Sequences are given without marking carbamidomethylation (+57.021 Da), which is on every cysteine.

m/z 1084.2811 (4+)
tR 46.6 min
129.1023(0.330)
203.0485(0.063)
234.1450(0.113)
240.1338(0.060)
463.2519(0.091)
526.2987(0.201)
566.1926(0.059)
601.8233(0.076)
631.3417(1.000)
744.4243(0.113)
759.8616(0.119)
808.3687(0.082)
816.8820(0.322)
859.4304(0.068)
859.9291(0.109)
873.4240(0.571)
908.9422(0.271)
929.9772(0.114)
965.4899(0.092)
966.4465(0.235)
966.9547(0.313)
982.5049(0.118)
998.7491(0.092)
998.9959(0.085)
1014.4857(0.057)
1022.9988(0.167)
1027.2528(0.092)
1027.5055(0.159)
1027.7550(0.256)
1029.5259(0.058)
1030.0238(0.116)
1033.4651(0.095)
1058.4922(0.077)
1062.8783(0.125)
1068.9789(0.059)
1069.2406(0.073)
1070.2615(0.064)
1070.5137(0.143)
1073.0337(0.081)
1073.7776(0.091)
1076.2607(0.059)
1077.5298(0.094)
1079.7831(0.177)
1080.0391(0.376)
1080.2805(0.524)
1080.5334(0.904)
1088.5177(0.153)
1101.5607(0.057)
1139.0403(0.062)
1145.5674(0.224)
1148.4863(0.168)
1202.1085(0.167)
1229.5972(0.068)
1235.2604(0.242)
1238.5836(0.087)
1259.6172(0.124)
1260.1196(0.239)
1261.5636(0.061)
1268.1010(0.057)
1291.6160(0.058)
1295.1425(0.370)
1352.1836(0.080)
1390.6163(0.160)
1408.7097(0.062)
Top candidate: IDDMSSRIDDLEKNIADLMTQAGVEELESENKIPATQKS (prob. 99%)
Formula: C180H301N49O70S2
Calculated mass: 4333.0941 Da
Bond coverage: 20 of 38
From protein: Heat shock factor-binding protein 1 (HSBP1, O75506)
Residues: 38-76
Taxon: Homo sapiens
Precursor neutral mass: 4333.095 Da
Ions assigned:
129.1023(0.330) "?"
203.0485(0.063) "?"
234.1450(0.113) "y2"
240.1338(0.060) "?"
463.2519(0.091) "y4"
526.2987(0.201) "internal-PATQK"
566.1926(0.059) "?"
601.8233(0.076) "y11^2"
631.3417(1.000) "y6"
744.4243(0.113) "y7"
759.8616(0.119) "b13^2"
808.3687(0.082) "b14-NH3^2"
816.8820(0.322) "b14^2"
859.4304(0.068) "?"
859.9291(0.109) "?"
873.4240(0.571) "b15^2"
908.9422(0.271) "b16^2"
929.9772(0.114) "y17^2"
965.4899(0.092) "y18^2"
966.4465(0.235) "b17^2"
966.9547(0.313) "b17^2 isotope"
982.5049(0.118) "?"
998.7491(0.092) "?"
998.9959(0.085) "?"
1014.4857(0.057) "b18-NH3^2"
1022.9988(0.167) "b18^2"
1027.2528(0.092) "y37^4"
1027.5055(0.159) "y37^4 isotope"
1027.7550(0.256) "y37^4 2nd isotope"
1029.5259(0.058) "y19^2"
1030.0238(0.116) "y19^2 isotope"
1033.4651(0.095) "b9"
1058.4922(0.077) "?"
1062.8783(0.125) "y29^3"
1068.9789(0.059) "?"
1069.2406(0.073) "?"
1070.2615(0.064) "?"
1070.5137(0.143) "?"
1073.0337(0.081) "?"
1073.7776(0.091) "?"
1076.2607(0.059) "?"
1077.5298(0.094) "?"
1079.7831(0.177) "precursor-H2O^4"
1080.0391(0.376) "y20^2"
1080.2805(0.524) "?"
1080.5334(0.904) "y20^2 isotope"
1088.5177(0.153) "b19^2"
1101.5607(0.057) "?"
1139.0403(0.062) "b20^2"
1145.5674(0.224) "y21^2"
1148.4863(0.168) "b10"
1202.1085(0.167) "y22^2"
1229.5972(0.068) "?"
1235.2604(0.242) "b33^3"
1238.5836(0.087) "b22^2"
1259.6172(0.124) "y23^2"
1260.1196(0.239) "y23^2 isotope"
1261.5636(0.061) "b11"
1268.1010(0.057) "?"
1291.6160(0.058) "?"
1295.1425(0.370) "y24^2"
1352.1836(0.080) "?"
1390.6163(0.160) "b12"
1408.7097(0.062) "y26^2"

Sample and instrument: The sample material stems from Homo sapiens. Conditions of this sample: clinical group: histologically normal; time: fetal; material: ovary; extract: basic reversed-phase peptide fractionation; method: basic reversed-phase fractionation, LTQ Orbitrap Velos; fraction: 18. Fragmentation method: HCD.